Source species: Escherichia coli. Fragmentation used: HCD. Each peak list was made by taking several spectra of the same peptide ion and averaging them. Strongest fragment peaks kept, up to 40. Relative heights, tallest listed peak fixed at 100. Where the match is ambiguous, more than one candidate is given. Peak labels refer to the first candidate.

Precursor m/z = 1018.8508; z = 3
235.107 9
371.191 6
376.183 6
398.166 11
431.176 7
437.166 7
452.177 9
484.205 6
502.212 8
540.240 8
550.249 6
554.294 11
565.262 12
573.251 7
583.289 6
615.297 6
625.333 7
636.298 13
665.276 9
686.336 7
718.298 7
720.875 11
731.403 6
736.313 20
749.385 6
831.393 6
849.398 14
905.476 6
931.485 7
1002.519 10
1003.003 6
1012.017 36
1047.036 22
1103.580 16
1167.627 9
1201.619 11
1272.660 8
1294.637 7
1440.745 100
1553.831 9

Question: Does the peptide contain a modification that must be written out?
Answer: No reportable modification.

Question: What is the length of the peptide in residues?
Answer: Number of residues: 30.

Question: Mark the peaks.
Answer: 376.183 y3+ +NDK | 731.403 y6+ +NLK | 931.485 y8+ +AE | 1002.519 y9+ +A | 1201.619 y11+ +AQ | 1272.660 y12+ +A | 1440.745 y14+ +PA | 720.875 y14++ | 1553.831 y15+ +L | 905.476 y18++ +ANA | 1047.036 y21++ +APD | 1103.580 y22++ +I | 235.107 b2+ +AY | 437.166 b4+ +SD | 550.249 b5+ +L | 665.276 b6+ +D | 736.313 b7+ +A | 849.398 b8+ +I | 1003.003 y20-NH3++ | 718.298 b7-H2O+ | 831.393 b8-H2O+ | 398.166 int PDAN | 431.176 int SDLD

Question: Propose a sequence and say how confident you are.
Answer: AYSDLDAIIAPDANALPAAAQAAENLKNDK - 0.99

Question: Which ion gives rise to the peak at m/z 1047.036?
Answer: Peak at m/z 1047.036, assigned y21++: the last 21 residues (APDANALPAAAQAAENLKNDK), charge 2+.

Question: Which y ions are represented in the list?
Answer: y3, y6, y8, y9, y11, y12, y14, y15, y18, y21 and y22.